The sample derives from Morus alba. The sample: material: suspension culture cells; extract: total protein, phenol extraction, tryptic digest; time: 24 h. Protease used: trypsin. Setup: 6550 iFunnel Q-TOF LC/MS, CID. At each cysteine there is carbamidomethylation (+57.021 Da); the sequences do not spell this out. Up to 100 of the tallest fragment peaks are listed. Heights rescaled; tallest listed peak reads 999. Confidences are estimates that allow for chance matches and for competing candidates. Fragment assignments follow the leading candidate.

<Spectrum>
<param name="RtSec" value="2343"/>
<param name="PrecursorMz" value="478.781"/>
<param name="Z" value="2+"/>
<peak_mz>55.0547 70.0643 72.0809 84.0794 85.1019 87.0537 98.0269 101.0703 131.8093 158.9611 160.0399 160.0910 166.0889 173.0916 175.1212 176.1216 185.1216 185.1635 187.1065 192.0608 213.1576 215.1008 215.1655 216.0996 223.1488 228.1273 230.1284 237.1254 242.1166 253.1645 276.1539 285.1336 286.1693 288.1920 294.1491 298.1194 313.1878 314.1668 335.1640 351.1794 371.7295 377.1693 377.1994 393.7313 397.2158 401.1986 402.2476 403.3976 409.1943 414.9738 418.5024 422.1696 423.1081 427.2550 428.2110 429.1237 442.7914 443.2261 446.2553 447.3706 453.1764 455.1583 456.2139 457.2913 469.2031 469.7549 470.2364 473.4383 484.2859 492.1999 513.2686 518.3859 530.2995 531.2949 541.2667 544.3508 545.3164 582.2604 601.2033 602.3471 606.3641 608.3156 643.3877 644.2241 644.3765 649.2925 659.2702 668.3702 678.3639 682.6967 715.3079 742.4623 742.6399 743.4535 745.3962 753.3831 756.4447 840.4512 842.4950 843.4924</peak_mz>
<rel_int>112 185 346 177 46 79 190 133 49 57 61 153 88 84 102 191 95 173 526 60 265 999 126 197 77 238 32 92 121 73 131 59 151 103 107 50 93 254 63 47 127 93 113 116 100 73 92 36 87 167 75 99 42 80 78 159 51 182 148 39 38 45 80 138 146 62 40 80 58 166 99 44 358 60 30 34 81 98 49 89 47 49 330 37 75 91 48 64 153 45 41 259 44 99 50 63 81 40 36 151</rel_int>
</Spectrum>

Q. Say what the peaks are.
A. 72.08 = imm(V), 87.05 = imm(N), 101.07 = imm(Q), 175.12 = y1, 187.11 = a2, 215.10 = b2, 314.17 = b3, 371.73 = y6^2, 402.25 = y3, 427.26 = b4, 513.27 = y4-NH3, 530.30 = y4, 643.39 = y5, 742.46 = y6

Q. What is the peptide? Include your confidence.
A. DVVIQNLR
Confidence: probable

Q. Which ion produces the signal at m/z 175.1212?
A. Peak at m/z 175.1212, assigned y1: the last residue (R), charge 1+.

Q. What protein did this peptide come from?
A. Vacuolar-sorting receptor 1 (L484_013979, W9RG58, Morus notabilis), residues 277 to 284.